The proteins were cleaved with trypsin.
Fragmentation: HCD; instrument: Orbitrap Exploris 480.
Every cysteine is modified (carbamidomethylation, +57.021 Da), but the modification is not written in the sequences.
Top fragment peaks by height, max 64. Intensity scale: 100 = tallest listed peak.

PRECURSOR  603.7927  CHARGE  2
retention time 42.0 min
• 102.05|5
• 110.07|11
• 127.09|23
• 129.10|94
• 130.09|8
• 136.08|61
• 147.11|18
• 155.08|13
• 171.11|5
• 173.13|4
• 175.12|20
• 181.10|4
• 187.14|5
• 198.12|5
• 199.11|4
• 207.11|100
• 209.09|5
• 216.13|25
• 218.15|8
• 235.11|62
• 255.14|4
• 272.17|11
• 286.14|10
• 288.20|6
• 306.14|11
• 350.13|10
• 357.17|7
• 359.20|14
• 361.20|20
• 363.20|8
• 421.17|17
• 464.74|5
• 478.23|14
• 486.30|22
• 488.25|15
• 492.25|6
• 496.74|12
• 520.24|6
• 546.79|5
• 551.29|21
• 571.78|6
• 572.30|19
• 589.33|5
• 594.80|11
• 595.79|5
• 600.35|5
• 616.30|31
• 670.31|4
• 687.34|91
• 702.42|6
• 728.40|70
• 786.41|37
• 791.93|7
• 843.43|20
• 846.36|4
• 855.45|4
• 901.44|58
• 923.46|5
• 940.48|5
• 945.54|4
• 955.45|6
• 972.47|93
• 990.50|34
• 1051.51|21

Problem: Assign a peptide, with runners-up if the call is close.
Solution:
#1 AYADVAQESPR [0.99]

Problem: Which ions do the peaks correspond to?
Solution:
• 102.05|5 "Imm-E"
• 110.07|11 "unknown"
• 127.09|23 "unknown"
• 129.10|94 "unknown"
• 130.09|8 "unknown"
• 136.08|61 "Imm-Y"
• 147.11|18 "unknown"
• 155.08|13 "unknown"
• 171.11|5 "int. VA"
• 173.13|4 "unknown"
• 175.12|20 "y1"
• 181.10|4 "unknown"
• 187.14|5 "unknown"
• 198.12|5 "unknown"
• 199.11|4 "unknown"
• 207.11|100 "a2"
• 209.09|5 "unknown"
• 216.13|25 "unknown"
• 218.15|8 "unknown"
• 235.11|62 "b2"
• 255.14|4 "y2-NH3"
• 272.17|11 "y2"
• 286.14|10 "int. ADV"
• 288.20|6 "unknown"
• 306.14|11 "b3"
• 350.13|10 "int. YAD"
• 357.17|7 "int. ADVA"
• 359.20|14 "y3"
• 361.20|20 "unknown"
• 363.20|8 "unknown"
• 421.17|17 "b4"
• 464.74|5 "unknown"
• 478.23|14 "y9-NH3 2+"
• 486.30|22 "unknown"
• 488.25|15 "y4"
• 492.25|6 "a5"
• 496.74|12 "unknown"
• 520.24|6 "b5"
• 546.79|5 "unknown"
• 551.29|21 "unknown"
• 571.78|6 "unknown"
• 572.30|19 "unknown"
• 589.33|5 "unknown"
• 594.80|11 "unknown"
• 595.79|5 "unknown"
• 600.35|5 "unknown"
• 616.30|31 "y5"
• 670.31|4 "y6-NH3"
• 687.34|91 "y6"
• 702.42|6 "unknown"
• 728.40|70 "unknown"
• 786.41|37 "y7"
• 791.93|7 "unknown"
• 843.43|20 "unknown"
• 846.36|4 "unknown"
• 855.45|4 "unknown"
• 901.44|58 "y8"
• 923.46|5 "unknown"
• 940.48|5 "unknown"
• 945.54|4 "unknown"
• 955.45|6 "y9-NH3"
• 972.47|93 "y9"
• 990.50|34 "unknown"
• 1051.51|21 "unknown"

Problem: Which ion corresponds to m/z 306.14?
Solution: It is b3 at m/z 306.14: the first 3 residues (AYA), charge 1+.

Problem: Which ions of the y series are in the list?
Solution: y1, y2, y3, y4, y5, y6, y7, y8 and y9.

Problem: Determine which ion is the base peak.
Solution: The peak at m/z 207.11 is a2: the first 2 residues (AY), charge 1+, minus CO.